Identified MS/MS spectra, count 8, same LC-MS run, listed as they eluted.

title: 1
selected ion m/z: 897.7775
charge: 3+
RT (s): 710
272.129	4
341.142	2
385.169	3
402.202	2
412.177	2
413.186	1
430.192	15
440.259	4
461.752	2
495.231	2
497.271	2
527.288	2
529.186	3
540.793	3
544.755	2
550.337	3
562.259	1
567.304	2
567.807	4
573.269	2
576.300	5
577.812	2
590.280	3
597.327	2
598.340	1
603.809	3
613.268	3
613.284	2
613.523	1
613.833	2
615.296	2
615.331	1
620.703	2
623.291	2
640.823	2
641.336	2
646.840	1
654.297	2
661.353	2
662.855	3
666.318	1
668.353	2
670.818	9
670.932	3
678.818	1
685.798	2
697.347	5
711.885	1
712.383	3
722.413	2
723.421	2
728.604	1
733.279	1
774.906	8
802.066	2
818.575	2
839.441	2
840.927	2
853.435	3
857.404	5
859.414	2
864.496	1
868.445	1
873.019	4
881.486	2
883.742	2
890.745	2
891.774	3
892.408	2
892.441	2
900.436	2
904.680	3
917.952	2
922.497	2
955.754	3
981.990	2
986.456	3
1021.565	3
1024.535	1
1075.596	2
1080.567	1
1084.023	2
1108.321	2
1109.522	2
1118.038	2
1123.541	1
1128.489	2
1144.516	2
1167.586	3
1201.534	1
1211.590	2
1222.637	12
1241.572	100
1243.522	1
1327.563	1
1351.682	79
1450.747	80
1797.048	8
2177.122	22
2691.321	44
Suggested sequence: SAAEAPVKPQTAAEVPGTEQDSSPAPR (good)
Interpreted peaks:
* 440.259 = y4
* 527.288 = y5
* 857.404 = y8
* 986.456 = y9
* 1144.516 = y11
* 1241.572 = y12
* 670.818 = y13²⁺
* 430.192 = b5
* 1080.567 = b11
* 540.793 = b11²⁺
* 576.300 = b12²⁺
* 1222.637 = b13
* 1351.682 = b14
* 1450.747 = b15
* 853.435 = b18²⁺
* 917.952 = b19²⁺
* 981.990 = b20²⁺
* 341.142 = b4-H2O
* 412.177 = b5-H2O
* 567.304 = b12-H2O²⁺
* 1118.038 = b23-NH3²⁺
* 891.774 = p-H2O³⁺
* 2691.321 = p
* 385.169 = int(PGTE)

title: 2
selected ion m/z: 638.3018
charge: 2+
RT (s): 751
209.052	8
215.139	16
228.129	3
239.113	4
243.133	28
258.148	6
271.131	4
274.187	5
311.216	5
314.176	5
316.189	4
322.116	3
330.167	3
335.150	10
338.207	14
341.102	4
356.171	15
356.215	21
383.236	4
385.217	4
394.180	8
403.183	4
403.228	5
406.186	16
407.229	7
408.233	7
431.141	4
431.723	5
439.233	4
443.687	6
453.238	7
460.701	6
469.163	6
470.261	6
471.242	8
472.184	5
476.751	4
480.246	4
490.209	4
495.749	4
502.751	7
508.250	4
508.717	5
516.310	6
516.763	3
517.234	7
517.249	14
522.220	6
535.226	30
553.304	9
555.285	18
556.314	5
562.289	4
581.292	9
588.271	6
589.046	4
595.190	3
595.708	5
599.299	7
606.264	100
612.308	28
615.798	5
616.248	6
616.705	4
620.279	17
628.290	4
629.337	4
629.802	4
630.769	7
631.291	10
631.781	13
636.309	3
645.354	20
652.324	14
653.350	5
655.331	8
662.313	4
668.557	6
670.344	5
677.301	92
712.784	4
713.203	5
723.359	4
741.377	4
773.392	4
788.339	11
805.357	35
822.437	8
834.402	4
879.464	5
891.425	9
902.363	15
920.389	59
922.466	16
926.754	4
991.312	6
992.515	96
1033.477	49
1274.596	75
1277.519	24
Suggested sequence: ELLDQAAEAC[+57.0215]R (firm)
Interpreted peaks:
* 335.150 = y2
* 406.186 = y3
* 535.226 = y4
* 606.264 = y5
* 677.301 = y6
* 805.357 = y7
* 403.183 = y7²⁺
* 920.389 = y8
* 460.701 = y8²⁺
* 1033.477 = y9
* 517.234 = y9²⁺
* 243.133 = b2
* 356.215 = b3
* 471.242 = b4
* 599.299 = b5
* 670.344 = b6
* 741.377 = b7
* 788.339 = y7-NH3
* 394.180 = y7-H2O²⁺
* 902.363 = y8-H2O
* 508.717 = y9-NH3²⁺
* 338.207 = b3-H2O
* 453.238 = b4-H2O
* 581.292 = b5-H2O
* 652.324 = b6-H2O
* 723.359 = b7-H2O
* 215.139 = a2
* 470.261 = int(LLDQ)

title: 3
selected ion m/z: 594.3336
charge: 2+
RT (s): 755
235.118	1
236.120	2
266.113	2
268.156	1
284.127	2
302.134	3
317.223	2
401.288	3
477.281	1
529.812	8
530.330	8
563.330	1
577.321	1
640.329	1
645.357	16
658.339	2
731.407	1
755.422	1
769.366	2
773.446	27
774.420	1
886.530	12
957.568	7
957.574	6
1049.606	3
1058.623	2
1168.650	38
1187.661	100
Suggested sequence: ETALKDEIIR (firm)
Interpreted peaks:
* 401.288 = y3
* 530.330 = y4
* 645.357 = y5
* 773.446 = y6
* 886.530 = y7
* 957.574 = y8
* 1058.623 = y9
* 529.812 = y9²⁺
* 302.134 = b3
* 658.339 = b6
* 284.127 = b3-H2O
* 640.329 = b6-H2O
* 769.366 = b7-H2O
* 1187.661 = p

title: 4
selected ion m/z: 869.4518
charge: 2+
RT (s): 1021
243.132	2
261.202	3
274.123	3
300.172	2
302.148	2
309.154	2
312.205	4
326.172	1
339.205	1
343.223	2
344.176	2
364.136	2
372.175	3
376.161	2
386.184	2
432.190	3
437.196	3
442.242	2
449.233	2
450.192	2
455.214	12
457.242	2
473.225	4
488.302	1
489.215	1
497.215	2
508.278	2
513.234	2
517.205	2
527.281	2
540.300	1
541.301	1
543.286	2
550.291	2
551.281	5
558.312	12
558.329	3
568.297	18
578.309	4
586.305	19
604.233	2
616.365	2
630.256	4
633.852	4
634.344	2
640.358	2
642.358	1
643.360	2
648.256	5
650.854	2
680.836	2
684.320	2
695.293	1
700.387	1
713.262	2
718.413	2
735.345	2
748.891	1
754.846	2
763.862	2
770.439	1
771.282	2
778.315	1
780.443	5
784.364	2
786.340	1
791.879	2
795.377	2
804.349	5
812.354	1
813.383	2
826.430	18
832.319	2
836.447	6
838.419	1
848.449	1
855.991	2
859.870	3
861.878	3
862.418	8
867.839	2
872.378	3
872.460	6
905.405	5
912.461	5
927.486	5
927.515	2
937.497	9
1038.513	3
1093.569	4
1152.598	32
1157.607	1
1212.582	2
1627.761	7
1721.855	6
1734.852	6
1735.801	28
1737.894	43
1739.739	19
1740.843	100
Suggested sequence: ELETLPQTPSPGELAR (good)
Interpreted peaks:
* 642.358 = y6
* 826.430 = y8
* 927.486 = y9
* 1152.598 = y11
* 243.132 = b2
* 372.175 = b3
* 473.225 = b4
* 586.305 = b5
* 912.461 = b8
* 1038.513 = y10-NH3
* 455.214 = b4-H2O
* 568.297 = b5-H2O
* 344.176 = a3
* 558.312 = a5
* 1737.894 = p

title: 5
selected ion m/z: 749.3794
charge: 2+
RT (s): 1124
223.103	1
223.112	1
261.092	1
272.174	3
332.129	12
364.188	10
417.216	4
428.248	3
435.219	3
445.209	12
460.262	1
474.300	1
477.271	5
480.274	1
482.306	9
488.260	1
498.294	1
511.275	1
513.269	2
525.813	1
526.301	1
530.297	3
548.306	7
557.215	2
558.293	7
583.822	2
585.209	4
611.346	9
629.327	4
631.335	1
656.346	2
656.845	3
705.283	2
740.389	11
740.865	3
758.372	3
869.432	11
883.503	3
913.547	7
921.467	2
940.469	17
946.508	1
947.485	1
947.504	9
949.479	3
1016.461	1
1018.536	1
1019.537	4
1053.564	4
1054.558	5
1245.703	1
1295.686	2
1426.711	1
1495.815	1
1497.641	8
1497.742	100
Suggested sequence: AMEILAEEEPLPR (firm)
Interpreted peaks:
* 272.174 = y2
* 482.306 = y4
* 611.346 = y5
* 740.389 = y6
* 869.432 = y7
* 435.219 = y7²⁺
* 940.469 = y8
* 1053.564 = y9
* 583.822 = y10²⁺
* 1295.686 = y11
* 1426.711 = y12
* 332.129 = b3
* 445.209 = b4
* 558.293 = b5
* 629.327 = b6
* 758.372 = b7
* 1016.461 = b9
* 417.216 = a4
* 530.297 = a5
* 740.865 = p-NH3²⁺

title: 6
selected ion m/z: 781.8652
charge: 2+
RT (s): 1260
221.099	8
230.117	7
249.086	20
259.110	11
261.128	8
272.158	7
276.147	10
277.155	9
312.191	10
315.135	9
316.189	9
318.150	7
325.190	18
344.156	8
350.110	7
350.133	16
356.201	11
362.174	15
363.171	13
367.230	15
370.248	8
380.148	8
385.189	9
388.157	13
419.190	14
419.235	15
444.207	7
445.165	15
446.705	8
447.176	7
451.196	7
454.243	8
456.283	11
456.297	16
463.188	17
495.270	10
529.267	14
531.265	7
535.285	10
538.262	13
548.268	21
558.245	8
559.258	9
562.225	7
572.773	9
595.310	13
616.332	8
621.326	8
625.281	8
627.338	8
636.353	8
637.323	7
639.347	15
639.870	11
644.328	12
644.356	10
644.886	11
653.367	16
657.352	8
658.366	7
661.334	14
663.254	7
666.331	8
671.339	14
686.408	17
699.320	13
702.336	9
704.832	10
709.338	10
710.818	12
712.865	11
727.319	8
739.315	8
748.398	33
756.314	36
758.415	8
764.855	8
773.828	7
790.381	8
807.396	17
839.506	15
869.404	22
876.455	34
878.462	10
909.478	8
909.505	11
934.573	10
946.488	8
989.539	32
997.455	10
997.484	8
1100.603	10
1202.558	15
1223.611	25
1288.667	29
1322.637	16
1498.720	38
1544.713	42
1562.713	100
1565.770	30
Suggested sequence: M[+15.9949]TLGFQLMDAYEK (good)
Interpreted peaks:
* 276.147 = y2
* 625.281 = y5
* 756.314 = y6
* 869.404 = y7
* 997.455 = y8
* 572.773 = y9²⁺
* 249.086 = b2
* 362.174 = b3
* 419.190 = b4
* 807.396 = b7
* 344.156 = b3-H2O
* 790.381 = b7-NH3
* 221.099 = a2
* 1562.713 = p

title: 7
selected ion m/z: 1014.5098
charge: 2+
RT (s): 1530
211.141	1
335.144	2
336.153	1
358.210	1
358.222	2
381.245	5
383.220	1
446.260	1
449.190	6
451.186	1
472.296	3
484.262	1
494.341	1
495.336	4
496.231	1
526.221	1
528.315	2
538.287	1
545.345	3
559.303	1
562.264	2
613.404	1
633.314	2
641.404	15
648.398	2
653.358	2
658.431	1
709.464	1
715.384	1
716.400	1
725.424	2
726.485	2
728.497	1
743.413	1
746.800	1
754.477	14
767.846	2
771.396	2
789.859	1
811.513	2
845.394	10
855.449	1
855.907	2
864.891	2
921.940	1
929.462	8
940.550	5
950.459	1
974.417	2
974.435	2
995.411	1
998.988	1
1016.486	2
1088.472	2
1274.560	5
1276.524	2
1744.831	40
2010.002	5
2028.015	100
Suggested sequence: GLLPLFLGENEPDALNC[+57.0215]R (firm)
Interpreted peaks:
* 335.144 = y2
* 449.190 = y3
* 633.314 = y5
* 845.394 = y7
* 974.435 = y8
* 1088.472 = y9
* 1274.560 = y11
* 767.846 = y13²⁺
* 1744.831 = y15
* 929.462 = y16²⁺
* 381.245 = b4
* 494.341 = b5
* 641.404 = b6
* 754.477 = b7
* 811.513 = b8
* 940.550 = b9
* 613.404 = a6
* 2028.015 = p
* 358.210 = int(PLF)
* 528.315 = int(PLFLG)

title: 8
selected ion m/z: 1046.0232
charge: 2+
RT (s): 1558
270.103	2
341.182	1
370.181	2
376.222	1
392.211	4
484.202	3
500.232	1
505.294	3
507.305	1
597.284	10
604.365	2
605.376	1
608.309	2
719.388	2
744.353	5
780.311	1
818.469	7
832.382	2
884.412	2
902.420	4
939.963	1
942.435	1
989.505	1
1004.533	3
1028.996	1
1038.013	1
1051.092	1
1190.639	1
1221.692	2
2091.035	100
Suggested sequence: DPGVDLFSAGQWVDVIGTSK (firm)
Interpreted peaks:
* 392.211 = y4
* 505.294 = y5
* 604.365 = y6
* 719.388 = y7
* 1004.533 = y9
* 270.103 = b3
* 484.202 = b5
* 597.284 = b6
* 744.353 = b7
* 902.420 = b9
* 884.412 = b9-H2O
* 2091.035 = p

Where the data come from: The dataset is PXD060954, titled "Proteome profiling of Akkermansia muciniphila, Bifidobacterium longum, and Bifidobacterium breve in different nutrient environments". The analysed material came from Akkermansia muciniphila ATCC BAA-835. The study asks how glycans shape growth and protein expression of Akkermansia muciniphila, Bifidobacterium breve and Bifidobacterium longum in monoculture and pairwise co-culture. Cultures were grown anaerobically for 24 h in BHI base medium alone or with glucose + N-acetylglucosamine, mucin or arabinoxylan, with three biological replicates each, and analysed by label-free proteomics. Experimental condition: strain: ATCC BAA-835; treatment: monoculture; medium: BHI base medium; material: cell pellet; time: 24 h. The peptides come from proteins digested with trypsin. The instrument in this experiment was timsTOF Pro.